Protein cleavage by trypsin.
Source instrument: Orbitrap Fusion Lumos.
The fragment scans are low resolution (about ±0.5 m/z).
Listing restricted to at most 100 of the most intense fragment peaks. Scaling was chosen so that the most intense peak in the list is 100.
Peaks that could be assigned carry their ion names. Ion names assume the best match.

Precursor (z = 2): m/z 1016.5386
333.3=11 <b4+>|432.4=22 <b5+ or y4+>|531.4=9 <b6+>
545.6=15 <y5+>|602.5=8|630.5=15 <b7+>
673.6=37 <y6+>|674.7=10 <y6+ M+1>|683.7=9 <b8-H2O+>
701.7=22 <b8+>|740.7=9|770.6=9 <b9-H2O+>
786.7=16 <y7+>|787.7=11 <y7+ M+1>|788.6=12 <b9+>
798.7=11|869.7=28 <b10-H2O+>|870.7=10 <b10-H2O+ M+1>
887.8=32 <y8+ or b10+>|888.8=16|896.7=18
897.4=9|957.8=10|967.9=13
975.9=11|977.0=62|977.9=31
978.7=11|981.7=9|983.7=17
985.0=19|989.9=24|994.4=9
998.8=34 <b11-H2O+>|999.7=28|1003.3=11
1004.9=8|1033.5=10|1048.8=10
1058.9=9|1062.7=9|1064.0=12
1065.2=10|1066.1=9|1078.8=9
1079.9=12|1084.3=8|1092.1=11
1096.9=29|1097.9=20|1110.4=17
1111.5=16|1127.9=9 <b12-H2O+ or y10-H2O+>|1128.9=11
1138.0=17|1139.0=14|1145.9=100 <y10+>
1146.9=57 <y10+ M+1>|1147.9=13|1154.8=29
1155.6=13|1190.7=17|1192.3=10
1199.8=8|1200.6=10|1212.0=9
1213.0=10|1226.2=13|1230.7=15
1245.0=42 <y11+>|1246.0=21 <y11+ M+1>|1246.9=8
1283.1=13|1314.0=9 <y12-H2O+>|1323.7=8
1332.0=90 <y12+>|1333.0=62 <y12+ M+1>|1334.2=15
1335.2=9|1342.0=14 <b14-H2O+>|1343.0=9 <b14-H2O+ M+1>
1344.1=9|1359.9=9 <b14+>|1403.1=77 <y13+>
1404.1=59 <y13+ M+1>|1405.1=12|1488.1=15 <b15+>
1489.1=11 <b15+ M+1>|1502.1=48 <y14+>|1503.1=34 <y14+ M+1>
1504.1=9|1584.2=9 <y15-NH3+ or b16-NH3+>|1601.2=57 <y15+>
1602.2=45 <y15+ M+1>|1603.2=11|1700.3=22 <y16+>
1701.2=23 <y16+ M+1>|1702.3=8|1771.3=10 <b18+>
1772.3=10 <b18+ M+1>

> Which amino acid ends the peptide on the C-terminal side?
Arginine, i.e. R.

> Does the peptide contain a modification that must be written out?
Yes, it bears oxidation on M3.

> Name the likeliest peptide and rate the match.
AGM[Oxidation]GVVVASVEETLQIVASR
ID confidence: 99%